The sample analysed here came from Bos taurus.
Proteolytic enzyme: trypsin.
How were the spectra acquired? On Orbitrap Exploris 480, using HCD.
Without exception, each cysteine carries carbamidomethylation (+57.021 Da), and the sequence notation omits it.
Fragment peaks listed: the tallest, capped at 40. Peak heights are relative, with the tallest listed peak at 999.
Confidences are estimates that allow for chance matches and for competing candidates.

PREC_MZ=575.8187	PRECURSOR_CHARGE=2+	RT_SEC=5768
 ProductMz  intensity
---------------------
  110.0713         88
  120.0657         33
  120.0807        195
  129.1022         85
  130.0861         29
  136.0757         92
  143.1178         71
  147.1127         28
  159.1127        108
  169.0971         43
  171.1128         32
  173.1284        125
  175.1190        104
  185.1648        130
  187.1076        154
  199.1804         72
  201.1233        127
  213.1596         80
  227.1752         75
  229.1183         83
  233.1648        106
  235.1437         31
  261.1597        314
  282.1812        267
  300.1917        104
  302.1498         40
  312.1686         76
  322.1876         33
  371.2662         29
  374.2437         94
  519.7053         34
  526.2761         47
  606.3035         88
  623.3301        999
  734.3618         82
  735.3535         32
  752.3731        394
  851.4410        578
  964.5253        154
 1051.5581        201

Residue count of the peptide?
The peptide has 10 residues.

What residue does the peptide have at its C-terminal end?
Arginine (R)

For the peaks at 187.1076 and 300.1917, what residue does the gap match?
The interval measures 113.0841 and matches leucine or isoleucine (L/I), residue mass 113.0841.

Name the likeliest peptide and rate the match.
VSIVEPGFFR (99%)

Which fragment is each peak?
Imm-F 120.0807 | a2 159.1127 | b2-H2O 169.0971 | int(SI-CO) 173.1284 | y1 175.1190 | int(IV-CO) 185.1648 | b2 187.1076 | int(SI) 201.1233 | int(IV) 213.1596 | int(VE) 229.1183 | b3-H2O 282.1812 | b3 300.1917 | int(PGF) 302.1498 | y5++ 312.1686 | y2 322.1876 | y4 526.2761 | y5-NH3 606.3035 | y5 623.3301 | y6-H2O 734.3618 | y6-NH3 735.3535 | y6 752.3731 | y7 851.4410 | y8 964.5253 | y9 1051.5581